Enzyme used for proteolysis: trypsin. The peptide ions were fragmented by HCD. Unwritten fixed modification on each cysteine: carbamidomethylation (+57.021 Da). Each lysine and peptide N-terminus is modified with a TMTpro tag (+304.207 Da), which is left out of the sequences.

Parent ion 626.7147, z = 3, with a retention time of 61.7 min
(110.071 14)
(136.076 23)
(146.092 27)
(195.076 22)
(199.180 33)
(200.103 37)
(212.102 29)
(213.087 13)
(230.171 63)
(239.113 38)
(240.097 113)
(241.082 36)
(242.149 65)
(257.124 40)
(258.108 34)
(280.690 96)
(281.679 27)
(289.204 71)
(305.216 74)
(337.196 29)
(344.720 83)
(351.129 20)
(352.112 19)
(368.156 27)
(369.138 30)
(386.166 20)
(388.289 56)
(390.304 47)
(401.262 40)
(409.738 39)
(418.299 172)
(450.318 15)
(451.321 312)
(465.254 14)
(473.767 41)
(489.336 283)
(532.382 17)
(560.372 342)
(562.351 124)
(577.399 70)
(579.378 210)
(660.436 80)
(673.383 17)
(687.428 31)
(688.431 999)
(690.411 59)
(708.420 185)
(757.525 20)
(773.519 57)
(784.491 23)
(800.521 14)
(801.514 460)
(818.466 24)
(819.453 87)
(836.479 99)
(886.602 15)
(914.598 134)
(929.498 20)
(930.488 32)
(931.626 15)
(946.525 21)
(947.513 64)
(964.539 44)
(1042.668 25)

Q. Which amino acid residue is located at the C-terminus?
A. K = lysine.

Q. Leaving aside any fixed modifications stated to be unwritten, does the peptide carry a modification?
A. No, nothing to report.

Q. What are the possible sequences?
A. {"IAAQLLQQEQK": 0.99}

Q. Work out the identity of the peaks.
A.
451.321  y1
579.378  y2
708.420  y3
836.479  y4
964.539  y5
418.299  b1
489.336  b2
560.372  b3
688.431  b4
801.514  b5
914.598  b6
562.351  y2-NH3
281.679  y2-NH3++
690.411  y3-H2O
818.466  y4-H2O
819.453  y4-NH3
409.738  y4-H2O++
946.525  y5-H2O
947.513  y5-NH3
473.767  y5-H2O++
784.491  b5-NH3
390.304  a1
532.382  a3
660.436  a4
773.519  a5
886.602  a6
200.103  internal AQ
240.097  internal QE-H2O
242.149  internal QL
257.124  internal QQ
258.108  internal QE
368.156  internal QQE-H2O
386.166  internal QQE
305.216  intact tag

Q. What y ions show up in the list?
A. y1, y2, y3, y4 and y5.

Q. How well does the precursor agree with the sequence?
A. The calculated m/z is 626.7150, so the error is -0.5 ppm.

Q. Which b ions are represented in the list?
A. b1, b2, b3, b4, b5 and b6.